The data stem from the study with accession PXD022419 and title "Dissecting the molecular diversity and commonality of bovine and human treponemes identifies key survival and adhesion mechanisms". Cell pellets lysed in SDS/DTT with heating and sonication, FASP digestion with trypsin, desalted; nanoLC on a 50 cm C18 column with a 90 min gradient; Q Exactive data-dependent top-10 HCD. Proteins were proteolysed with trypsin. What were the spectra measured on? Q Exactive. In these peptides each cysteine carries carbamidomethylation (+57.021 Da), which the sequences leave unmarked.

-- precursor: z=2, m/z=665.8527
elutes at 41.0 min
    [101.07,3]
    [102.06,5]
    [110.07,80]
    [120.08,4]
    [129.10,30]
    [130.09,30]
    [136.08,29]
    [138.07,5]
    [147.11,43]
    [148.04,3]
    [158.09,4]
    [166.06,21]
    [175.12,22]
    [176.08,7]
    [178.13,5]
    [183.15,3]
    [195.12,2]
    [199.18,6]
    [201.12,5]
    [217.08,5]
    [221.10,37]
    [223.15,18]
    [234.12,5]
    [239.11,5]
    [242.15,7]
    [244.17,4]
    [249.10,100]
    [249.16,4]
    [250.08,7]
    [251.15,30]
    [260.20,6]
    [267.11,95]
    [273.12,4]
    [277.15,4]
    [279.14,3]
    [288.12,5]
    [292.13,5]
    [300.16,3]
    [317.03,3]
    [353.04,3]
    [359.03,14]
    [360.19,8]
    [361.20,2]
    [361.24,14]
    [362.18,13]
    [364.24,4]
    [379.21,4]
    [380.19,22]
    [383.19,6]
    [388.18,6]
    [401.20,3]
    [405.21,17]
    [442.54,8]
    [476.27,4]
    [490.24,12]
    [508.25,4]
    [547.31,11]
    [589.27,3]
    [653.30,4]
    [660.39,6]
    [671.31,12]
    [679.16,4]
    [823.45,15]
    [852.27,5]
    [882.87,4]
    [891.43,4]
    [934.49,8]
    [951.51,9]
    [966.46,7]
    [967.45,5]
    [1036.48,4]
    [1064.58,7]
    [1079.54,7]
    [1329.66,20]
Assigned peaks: [(147.11, "y1+ +K"), (260.20, "y2+ +I"), (361.24, "y3+ +T"), (476.27, "y4+ +D"), (547.31, "y5+ +A"), (660.39, "y6+ +I"), (823.45, "y7+ +Y"), (951.51, "y8+ +Q"), (1064.58, "y9+ +I"), (267.11, "b2+ +EH"), (380.19, "b3+ +I"), (508.25, "b4+ +Q"), (671.31, "b5+ +Y"), (129.10, "y1-H2O+"), (130.09, "y1-NH3+"), (934.49, "y8-NH3+"), (249.10, "b2-H2O+"), (362.18, "b3-H2O+"), (490.24, "b4-H2O+"), (653.30, "b5-H2O+"), (102.06, "a1+"), (239.11, "a2+"), (217.08, "int DT"), (223.15, "int HI-CO"), (242.15, "int IQ"), (249.16, "int YI-CO"), (251.15, "int HI"), (277.15, "int YI"), (288.12, "int ADT"), (292.13, "int QY"), (300.16, "int IAD"), (379.21, "int HIQ"), (401.20, "int IADT"), (405.21, "int IQY"), (101.07, "imm. Q"), (110.07, "imm. H"), (136.08, "imm. Y")]
Proposed sequence: EHIQYIADTIK
Assignment confidence: 99%
Bonds covered: 9 of 10
Observed mass: 1329.691 Da
Stretches of unproven order: E1-H2